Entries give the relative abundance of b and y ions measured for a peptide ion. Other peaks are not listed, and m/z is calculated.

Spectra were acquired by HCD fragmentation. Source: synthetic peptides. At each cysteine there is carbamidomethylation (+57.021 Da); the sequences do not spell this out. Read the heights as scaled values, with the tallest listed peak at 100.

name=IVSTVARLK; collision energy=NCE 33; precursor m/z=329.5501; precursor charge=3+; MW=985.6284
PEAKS
peak 147.1128 9 (y1)
peak 213.1598 6 (b2)
peak 244.1712 1 (y4++)
peak 260.1969 5 (y2)
peak 293.7054 9 (y5++)
peak 344.2292 7 (y6++)
peak 387.7452 4 (y7++)
peak 416.2980 10 (y3)
peak 487.3351 100 (y4)
peak 586.4035 94 (y5)
peak 687.4512 33 (y6)
peak 774.4832 40 (y7)
END

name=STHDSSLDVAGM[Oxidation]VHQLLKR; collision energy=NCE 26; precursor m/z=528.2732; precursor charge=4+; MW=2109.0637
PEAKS
peak 175.1190 2 (y1)
peak 189.0870 1 (b2)
peak 303.2139 1 (y2)
peak 308.1221 1 (b6++)
peak 326.1459 1 (b3)
peak 329.2239 1 (y5++)
peak 347.5393 1 (y8+++)
peak 364.6641 2 (b7++)
peak 366.5464 2 (y9+++)
peak 390.2255 11 (y10+++)
peak 397.7534 2 (y6++)
peak 416.2980 1 (y3)
peak 422.1776 22 (b8++)
peak 423.2483 12 (y11+++)
peak 441.1729 1 (b4)
peak 447.2876 2 (y7++)
peak 461.5906 4 (y12+++)
peak 471.7118 10 (b9++)
peak 499.2853 1 (y13+++)
peak 507.2303 3 (b10++)
peak 520.8053 4 (y8++)
peak 528.2960 29 (y14+++)
peak 529.3820 1 (y4)
peak 549.3160 66 (y9++)
peak 584.8346 100 (y10++)
peak 615.2369 11 (b6)
peak 634.3688 26 (y11++)
peak 641.3353 4 (y17+++)
peak 657.4406 1 (y5)
peak 691.8823 33 (y12++)
peak 728.3210 5 (b7)
peak 748.4243 1 (y13++)
peak 794.4995 1 (y6)
peak 843.3479 31 (b8)
peak 893.5679 1 (y7)
peak 942.4163 4 (b9)
END

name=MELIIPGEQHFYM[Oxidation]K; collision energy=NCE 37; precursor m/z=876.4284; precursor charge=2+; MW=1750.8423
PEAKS
peak 147.1128 2 (y1)
peak 261.0904 100 (b2)
peak 294.1482 3 (y2)
peak 374.1744 82 (b3)
peak 457.2115 3 (y3)
peak 487.2585 8 (b4)
peak 576.7607 3 (y9++)
peak 604.2800 3 (y4)
peak 633.3028 1 (y10++)
peak 741.3389 4 (y5)
peak 869.3975 1 (y6)
peak 1055.4615 3 (y8)
peak 1152.5143 13 (y9)
peak 1265.5983 2 (y10)
END

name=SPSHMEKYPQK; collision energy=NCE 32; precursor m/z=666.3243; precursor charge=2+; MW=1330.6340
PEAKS
peak 147.1128 18 (y1)
peak 185.0921 15 (b2)
peak 275.1714 8 (y2)
peak 372.2242 100 (y3)
peak 409.1830 19 (b4)
peak 530.7659 60 (y8++)
peak 535.2875 28 (y4)
peak 540.2235 21 (b5)
peak 574.2819 30 (y9++)
peak 593.2715 13 (b10++)
peak 622.8082 28 (y10++)
peak 663.3824 13 (y5)
peak 669.2661 22 (b6)
peak 792.4250 23 (y6)
peak 797.3610 19 (b7)
peak 923.4655 44 (y7)
peak 960.4244 37 (b8)
peak 1060.5244 16 (y8)
peak 1147.5564 17 (y9)
END

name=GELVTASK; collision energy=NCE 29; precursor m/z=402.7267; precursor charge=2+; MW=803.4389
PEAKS
peak 147.1128 33 (y1)
peak 187.0713 50 (b2)
peak 234.1448 35 (y2)
peak 300.1554 39 (b3)
peak 305.1819 20 (y3)
peak 374.2160 15 (y7++)
peak 399.2238 2 (b4)
peak 406.2296 100 (y4)
peak 505.2980 48 (y5)
peak 618.3821 46 (y6)
END

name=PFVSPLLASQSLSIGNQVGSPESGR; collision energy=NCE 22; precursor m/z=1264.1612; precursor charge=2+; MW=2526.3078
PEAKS
peak 175.1190 7 (y1)
peak 232.1404 9 (y2)
peak 245.1284 9 (b2)
peak 319.1725 21 (y3)
peak 344.1969 11 (b3)
peak 431.2289 29 (b4)
peak 528.2817 3 (b5)
peak 545.2678 92 (y5)
peak 632.2998 23 (y6)
peak 641.3657 17 (b6)
peak 689.3213 77 (y7)
peak 754.4498 35 (b7)
peak 788.3897 23 (y8)
peak 825.4869 44 (b8)
peak 912.5189 9 (b9)
peak 916.4483 9 (y9)
peak 1030.4912 14 (y10)
peak 1040.5775 24 (b10)
peak 1049.0504 35 (y21++)
peak 1087.5127 100 (y11)
peak 1092.5664 22 (y22++)
peak 1127.6095 10 (b11)
peak 1142.1006 5 (y23++)
peak 1200.5967 25 (y12)
peak 1240.6936 32 (b12)
peak 1287.6288 54 (y13)
peak 1327.7256 16 (b13)
peak 1400.7129 14 (y14)
peak 1440.8097 25 (b14)
peak 1487.7449 25 (y15)
peak 1615.8035 8 (y16)
peak 1702.8354 27 (y17)
peak 1773.8726 14 (y18)
peak 1839.0011 10 (b18)
peak 1886.9567 5 (y19)
peak 1896.0226 3 (b19)
peak 1983.0546 10 (b20)
END

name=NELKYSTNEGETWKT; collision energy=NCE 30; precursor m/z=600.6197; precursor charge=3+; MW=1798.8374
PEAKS
peak 120.0655 24 (y1)
peak 244.0928 100 (b2)
peak 248.1605 69 (y2)
peak 268.1474 7 (y4++)
peak 357.1768 30 (b3)
peak 361.1794 1 (y6++)
peak 418.7111 2 (b7++)
peak 425.7007 2 (y7++)
peak 434.2398 33 (y3)
peak 475.7325 2 (b8++)
peak 482.7222 3 (y8++)
peak 485.2718 3 (b4)
peak 533.2460 2 (y9++)
peak 535.2875 53 (y4)
peak 540.2538 6 (b9++)
peak 568.7646 2 (b10++)
peak 633.2858 2 (b11++)
peak 648.3351 9 (b5)
peak 658.2937 2 (y11++)
peak 664.3301 20 (y5)
peak 683.8097 2 (b12++)
peak 721.3515 95 (y6)
peak 722.3412 42 (y12++)
peak 735.3672 9 (b6)
peak 778.8832 46 (y13++)
peak 836.4149 16 (b7)
peak 843.4045 6 (y14++)
peak 850.3941 29 (y7)
peak 950.4578 9 (b8)
peak 964.4371 19 (y8)
peak 1065.4847 5 (y9)
peak 1079.5004 2 (b9)
peak 1136.5219 3 (b10)
peak 1152.5167 11 (y10)
peak 1265.5645 2 (b11)
peak 1315.5801 19 (y11)
peak 1366.6121 2 (b12)
END

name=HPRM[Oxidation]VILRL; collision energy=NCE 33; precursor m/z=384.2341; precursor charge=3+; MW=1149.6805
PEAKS
peak 132.1019 9 (y1)
peak 196.1137 17 (b3++)
peak 201.1472 1 (y3++)
peak 235.1190 14 (b2)
peak 257.6892 1 (y4++)
peak 269.6314 6 (b4++)
peak 288.2030 27 (y2)
peak 319.1656 4 (b5++)
peak 375.7076 3 (b6++)
peak 380.7411 1 (y6++)
peak 401.2871 65 (y3)
peak 432.2496 1 (b7++)
peak 458.7917 5 (y7++)
peak 507.3181 100 (y8++)
peak 514.3712 40 (y4)
peak 613.4396 20 (y5)
peak 637.3239 2 (b5)
peak 760.4750 4 (y6)
END

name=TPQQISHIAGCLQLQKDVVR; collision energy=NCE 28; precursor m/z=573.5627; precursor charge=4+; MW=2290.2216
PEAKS
peak 175.1190 10 (y1)
peak 199.1077 14 (b2)
peak 308.6925 3 (y5++)
peak 327.1663 3 (b3)
peak 373.2558 8 (y3)
peak 396.7036 35 (b7++)
peak 429.2638 4 (y7++)
peak 439.2432 9 (y11+++)
peak 453.2456 17 (b8++)
peak 455.2249 6 (b4)
peak 488.7642 7 (b9++)
peak 493.2931 4 (y8++)
peak 500.6169 5 (y13+++)
peak 517.2749 5 (b10++)
peak 546.3032 18 (y14+++)
peak 549.8351 3 (y9++)
peak 568.3090 9 (b5)
peak 575.3139 22 (y15+++)
peak 597.2902 9 (b11++)
peak 613.0086 15 (y16+++)
peak 616.3777 13 (y5)
peak 629.8505 4 (y10++)
peak 640.3317 5 (b17+++)
peak 655.3409 6 (b6)
peak 655.6948 19 (y17+++)
peak 658.3612 36 (y11++)
peak 693.8798 100 (y12++)
peak 698.3810 29 (y18+++)
peak 717.8616 8 (b13++)
peak 730.7319 24 (y19+++)
peak 744.4363 13 (y6)
peak 750.4218 32 (y13++)
peak 774.4036 8 (b14++)
peak 792.3999 16 (b7)
peak 857.5203 11 (y7)
peak 862.4672 5 (y15++)
peak 985.5789 3 (y8)
END

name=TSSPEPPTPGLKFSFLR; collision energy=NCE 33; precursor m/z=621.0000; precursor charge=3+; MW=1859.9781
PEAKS
peak 175.1190 3 (y1)
peak 189.0870 4 (b2)
peak 276.1190 1 (b3)
peak 288.2030 1 (y2)
peak 399.2371 1 (y6++)
peak 435.2714 1 (y3)
peak 455.7791 1 (y7++)
peak 484.2898 1 (y8++)
peak 502.2144 1 (b5)
peak 522.3035 3 (y4)
peak 532.8162 10 (y9++)
peak 583.3400 3 (y10++)
peak 631.8664 9 (y11++)
peak 669.3719 5 (y5)
peak 680.3928 100 (y12++)
peak 744.9141 2 (y13++)
peak 793.4405 3 (y14++)
peak 797.4669 2 (y6)
peak 836.9565 2 (y15++)
peak 967.5724 1 (y8)
peak 1064.6251 6 (y9)
peak 1165.6729 1 (y10)
peak 1262.7256 3 (y11)
peak 1359.7783 1 (y12)
END